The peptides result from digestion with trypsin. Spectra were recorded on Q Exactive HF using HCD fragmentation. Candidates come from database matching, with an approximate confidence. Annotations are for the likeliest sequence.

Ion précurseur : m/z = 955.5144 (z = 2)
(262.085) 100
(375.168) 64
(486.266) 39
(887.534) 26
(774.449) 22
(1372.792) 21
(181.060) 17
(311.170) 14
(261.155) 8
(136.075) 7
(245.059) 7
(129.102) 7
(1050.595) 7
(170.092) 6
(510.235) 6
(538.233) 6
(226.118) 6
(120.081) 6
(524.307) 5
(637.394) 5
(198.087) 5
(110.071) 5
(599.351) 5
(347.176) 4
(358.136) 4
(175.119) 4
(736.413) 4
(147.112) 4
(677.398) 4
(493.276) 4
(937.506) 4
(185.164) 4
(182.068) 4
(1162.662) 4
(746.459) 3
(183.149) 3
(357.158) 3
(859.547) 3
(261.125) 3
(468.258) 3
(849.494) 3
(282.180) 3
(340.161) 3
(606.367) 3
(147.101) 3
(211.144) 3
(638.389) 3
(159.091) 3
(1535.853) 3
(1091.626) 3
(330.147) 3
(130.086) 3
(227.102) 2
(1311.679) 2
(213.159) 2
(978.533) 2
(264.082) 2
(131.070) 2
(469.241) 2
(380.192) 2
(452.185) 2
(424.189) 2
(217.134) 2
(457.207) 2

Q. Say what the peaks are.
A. 147.11: y1 +K, 261.16: y2 +N, 486.27: y4 +PQ, 599.35: y5 +I, 736.41: y6 +H, 849.49: y7 +L, 978.53: y8 +E, 1091.63: y9 +L, 1162.66: y10 +A, 1372.79: y12 +PL, 1535.85: y13 +Y, 262.09: b2 +NM[+15.9949], 375.17: b3 +L, 538.23: b4 +Y, 1311.68: b11, 129.10: y1-H2O, 130.09: y1-NH3, 468.26: y4-H2O, 469.24: y4-NH3, 198.09: b2-CH4SO, 245.06: b2-NH3, 311.17: b3-CH4SO, 357.16: b3-H2O, 347.18: a3, 510.24: a4, 183.15: int(PL-CO), 211.14: int(PL), 226.12: int(PQ), 261.13: int(M[+15.9949]L), 282.18: int(PLA), 340.16: int(PQN), 380.19: int(ELH), 424.19: int(M[+15.9949]LY), 493.28: int(LELH), 524.31: int(PLALE), 637.39: int(PLALEL), 110.07: immonium H, 136.08: immonium Y

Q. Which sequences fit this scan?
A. NM[+15.9949]LYPLALELHIPQNK 99%

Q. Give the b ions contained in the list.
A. b2, b3, b4 and b11.

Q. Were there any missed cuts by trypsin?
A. None were missed.